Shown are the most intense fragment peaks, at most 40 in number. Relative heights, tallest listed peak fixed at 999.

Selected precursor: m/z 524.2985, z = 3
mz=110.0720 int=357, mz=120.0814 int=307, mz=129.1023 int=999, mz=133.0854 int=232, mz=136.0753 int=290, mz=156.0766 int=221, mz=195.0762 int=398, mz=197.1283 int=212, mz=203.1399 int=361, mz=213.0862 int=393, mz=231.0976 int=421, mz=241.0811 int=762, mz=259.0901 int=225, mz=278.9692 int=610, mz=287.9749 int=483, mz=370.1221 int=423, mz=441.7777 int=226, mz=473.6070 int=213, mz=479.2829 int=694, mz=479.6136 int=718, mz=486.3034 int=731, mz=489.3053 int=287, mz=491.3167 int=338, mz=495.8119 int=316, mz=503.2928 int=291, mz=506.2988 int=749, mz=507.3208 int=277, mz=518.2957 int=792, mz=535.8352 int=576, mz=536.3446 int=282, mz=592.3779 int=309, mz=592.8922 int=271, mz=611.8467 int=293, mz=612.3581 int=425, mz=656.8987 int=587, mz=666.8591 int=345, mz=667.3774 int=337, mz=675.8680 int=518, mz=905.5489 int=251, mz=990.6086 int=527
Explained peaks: 203.1399 [y2] | 231.0976 [a2] | 241.0811 [b2-H2O] | 259.0901 [b2] | 370.1221 [b3-H2O] | 486.3034 [y8²⁺] | 518.2957 [precursor-H2O³⁺] | 535.8352 [y9²⁺] | 536.3446 [y9²⁺ iso1] | 592.3779 [y10²⁺] | 611.8467 [b10-H2O²⁺] | 612.3581 [b10-H2O²⁺ iso1] | 656.8987 [y11²⁺] | 675.8680 [b11-H2O²⁺]
Possible identities:
1) EEELVKVREKQLA [90%]
Calculated mass: 1569.8726 Da | Error: +0.7 ppm | Cleavages seen: 5 of 12 | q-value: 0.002 | From protein: Myosin-9 (MYH9, P35579) | Position in protein: 851-863 | Taxon: Homo sapiens | Order not shown by the fragments: K6-Q11, L12-A13

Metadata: Sample: Homo sapiens. The sample: material: blood serum; clinical group: healthy; extract: endogenous peptides (below 10 kDa ultrafiltrate, C18 desalted). No protease was used to prepare these peptides. MS used: Q Exactive HF.